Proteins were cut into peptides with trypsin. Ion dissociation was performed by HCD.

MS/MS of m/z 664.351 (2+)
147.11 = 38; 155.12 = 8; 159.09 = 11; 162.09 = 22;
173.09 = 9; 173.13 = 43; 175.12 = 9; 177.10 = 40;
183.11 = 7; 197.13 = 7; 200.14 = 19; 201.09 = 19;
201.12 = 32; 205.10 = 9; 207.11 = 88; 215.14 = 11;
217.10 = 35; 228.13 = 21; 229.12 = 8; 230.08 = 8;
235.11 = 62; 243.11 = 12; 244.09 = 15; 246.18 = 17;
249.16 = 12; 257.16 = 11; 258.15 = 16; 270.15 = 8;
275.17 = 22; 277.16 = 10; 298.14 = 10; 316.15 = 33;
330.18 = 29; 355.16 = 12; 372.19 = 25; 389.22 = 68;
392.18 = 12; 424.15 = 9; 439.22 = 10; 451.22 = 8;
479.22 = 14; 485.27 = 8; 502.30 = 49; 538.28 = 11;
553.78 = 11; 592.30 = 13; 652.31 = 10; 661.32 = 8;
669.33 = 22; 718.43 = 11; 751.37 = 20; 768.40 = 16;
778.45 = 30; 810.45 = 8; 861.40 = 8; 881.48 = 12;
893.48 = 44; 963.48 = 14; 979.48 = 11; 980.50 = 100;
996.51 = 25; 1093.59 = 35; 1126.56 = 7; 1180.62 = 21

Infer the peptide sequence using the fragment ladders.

Precursor m/z 664.351, charge 2+, neutral mass 1326.687 Da.

y ladder as read from the C-terminus, with water plus a proton (19.018) as the base:
y1 147.11: +128.09 = K
y2 275.17: +128.06 = Q
y3 389.22: +114.05 = N
y4 502.30: +113.08 = L/I
y6 778.45: +276.15 = a gap that fits L/I + Y (order open)
y7 893.48: +115.03 = D
y8 980.50: +87.02 = S
y9 1093.59: +113.09 = L/I
y10 1180.62: +87.03 = S
End of the y ladder to MH+: 147.07 = F

The steps fix FSLSD[276.15]LNQK, where a mass stands for residues that they leave open. L is written for L/I.

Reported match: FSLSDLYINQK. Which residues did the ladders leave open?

LY weighs 276.147, for the gap of 276.15.
The whole peptide comes to 1326.682 Da, against 1326.687 measured.

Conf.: 99%
Peak labels:
mz,ion
147.11,y1
173.13,SL-CO internal
183.11,SL-H2O internal
200.14,IN-CO internal
201.12,SL internal
207.11,a2
217.10,b2-H2O
228.13,IN internal
229.12,DL internal
235.11,b2
243.11,NQ internal
249.16,LY-CO internal
257.16,y2-H2O
258.15,y2-NH3
275.17,y2
277.16,LY internal
298.14,LSD-H2O internal
316.15,LSD internal
330.18,b3-H2O
372.19,y3-NH3
389.22,y3
392.18,DLY internal
479.22,SDLY internal
485.27,y4-NH3
502.30,y4
538.28,y9-H2O(2+)
778.45,y6
893.48,y7
963.48,y8-NH3
980.50,y8
1093.59,y9
1180.62,y10